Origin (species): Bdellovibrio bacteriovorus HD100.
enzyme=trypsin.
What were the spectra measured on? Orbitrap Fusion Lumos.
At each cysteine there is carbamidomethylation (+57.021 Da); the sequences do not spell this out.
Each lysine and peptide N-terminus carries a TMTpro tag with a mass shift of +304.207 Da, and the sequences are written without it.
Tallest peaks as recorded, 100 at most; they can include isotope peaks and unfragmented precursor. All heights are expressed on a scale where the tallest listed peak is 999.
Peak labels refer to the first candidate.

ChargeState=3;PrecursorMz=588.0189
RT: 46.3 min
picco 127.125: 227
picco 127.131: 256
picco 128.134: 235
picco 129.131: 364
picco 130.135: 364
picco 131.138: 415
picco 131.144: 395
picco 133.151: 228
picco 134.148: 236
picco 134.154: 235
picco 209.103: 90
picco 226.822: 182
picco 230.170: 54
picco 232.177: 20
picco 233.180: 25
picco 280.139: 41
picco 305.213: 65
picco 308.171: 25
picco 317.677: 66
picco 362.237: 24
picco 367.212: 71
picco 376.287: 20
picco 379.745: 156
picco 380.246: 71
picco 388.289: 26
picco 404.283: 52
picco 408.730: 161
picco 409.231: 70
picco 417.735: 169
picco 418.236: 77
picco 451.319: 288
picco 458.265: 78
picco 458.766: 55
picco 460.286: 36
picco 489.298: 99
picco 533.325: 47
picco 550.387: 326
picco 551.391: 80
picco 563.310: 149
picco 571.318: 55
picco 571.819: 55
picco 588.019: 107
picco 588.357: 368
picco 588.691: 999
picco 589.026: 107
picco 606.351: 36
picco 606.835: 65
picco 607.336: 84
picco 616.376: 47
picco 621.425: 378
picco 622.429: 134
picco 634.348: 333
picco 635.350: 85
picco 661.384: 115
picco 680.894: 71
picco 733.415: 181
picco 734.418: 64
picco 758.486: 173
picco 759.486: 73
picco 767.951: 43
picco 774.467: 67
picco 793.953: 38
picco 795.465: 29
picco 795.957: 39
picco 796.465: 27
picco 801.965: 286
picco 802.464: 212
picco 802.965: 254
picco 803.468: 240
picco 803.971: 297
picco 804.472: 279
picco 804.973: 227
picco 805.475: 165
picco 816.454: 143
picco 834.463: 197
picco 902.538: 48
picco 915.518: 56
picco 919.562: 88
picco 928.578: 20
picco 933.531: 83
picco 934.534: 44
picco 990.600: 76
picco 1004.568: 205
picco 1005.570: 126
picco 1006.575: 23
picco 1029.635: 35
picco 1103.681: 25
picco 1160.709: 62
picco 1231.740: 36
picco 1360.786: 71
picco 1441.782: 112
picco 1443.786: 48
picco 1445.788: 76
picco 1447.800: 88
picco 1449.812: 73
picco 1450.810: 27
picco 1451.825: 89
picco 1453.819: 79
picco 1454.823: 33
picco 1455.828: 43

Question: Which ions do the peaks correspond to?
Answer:
451.32,y(1)
550.39,y(2)
621.43,y(3)
758.49,y(4)
379.75,y(4)++
1029.64,y(7)
362.24,b(1)
563.31,b(3)
634.35,b(4)
733.42,b(5)
834.46,b(6)
933.53,b(7)
1004.57,b(8)
571.32,b(9)++
606.84,b(10)++
816.45,b(6)-H2O
915.52,b(7)-H2O
606.35,a(4)
588.02,prec+++
209.10,internal AH
280.14,internal AHA
308.17,internal VAH
305.21,tag ion
127.13,tag reporter
127.13,tag reporter
128.13,tag reporter
129.13,tag reporter
130.14,tag reporter
131.14,tag reporter
131.14,tag reporter
133.15,tag reporter
134.15,tag reporter
134.15,tag reporter
380.25,y(4)++ 13C
551.39,y(2) 13C
571.82,b(9)++ 13C
607.34,b(10)++ 13C
622.43,y(3) 13C
635.35,b(4) 13C
734.42,b(5) 13C
759.49,y(4) 13C
934.53,b(7) 13C
1005.57,b(8) 13C
1006.58,b(8) 13C2

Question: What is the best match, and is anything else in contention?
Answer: GSNAVTVAHAVK
Posterior probability: 99%
Could also be: none in contention

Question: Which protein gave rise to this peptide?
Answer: Acriflavin resistance protein (acrF, Q6MPG6), residues 293 to 304.

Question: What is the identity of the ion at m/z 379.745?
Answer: The signal at m/z 379.745 is annotated y(4)++: the last 4 residues (HAVK), charge 2+.